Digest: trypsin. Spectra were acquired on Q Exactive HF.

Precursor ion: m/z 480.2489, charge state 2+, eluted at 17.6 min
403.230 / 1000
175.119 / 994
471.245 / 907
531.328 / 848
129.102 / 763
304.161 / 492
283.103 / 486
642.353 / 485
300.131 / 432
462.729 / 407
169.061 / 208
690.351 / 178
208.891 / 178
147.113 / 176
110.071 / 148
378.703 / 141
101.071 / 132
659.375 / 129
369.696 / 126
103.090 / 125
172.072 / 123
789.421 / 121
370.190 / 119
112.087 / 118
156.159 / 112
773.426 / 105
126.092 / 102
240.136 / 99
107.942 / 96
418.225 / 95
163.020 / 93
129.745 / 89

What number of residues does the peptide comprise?
Length: 8 residues.

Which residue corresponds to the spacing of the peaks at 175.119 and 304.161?
The gap comes to 129.042. The residue that fits is glutamate (E), residue mass 129.043.

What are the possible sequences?
EGNQKVER [99%]

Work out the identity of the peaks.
{"y3": 403.23, "y1": 175.12, "precursor-H2O(2+)": 471.25, "y4": 531.33, "y2": 304.16, "b3-H2O": 283.10, "y5-NH3": 642.35, "internal-GNQ": 300.13, "b2-H2O": 169.06, "y6-NH3(2+)": 378.70, "imm. Q": 101.07, "internal-GN": 172.07, "imm. R-NH3": 112.09, "y6": 773.43}

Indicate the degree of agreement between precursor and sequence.
The theoretical m/z is 480.2489, which gives an error of 0.0 ppm.

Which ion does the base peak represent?
Peak m/z 403.230 -> y3: the last 3 residues (VER), charge 1+.

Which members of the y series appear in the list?
y1, y2, y3, y4 and y6.

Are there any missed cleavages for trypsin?
1 missed: after K5.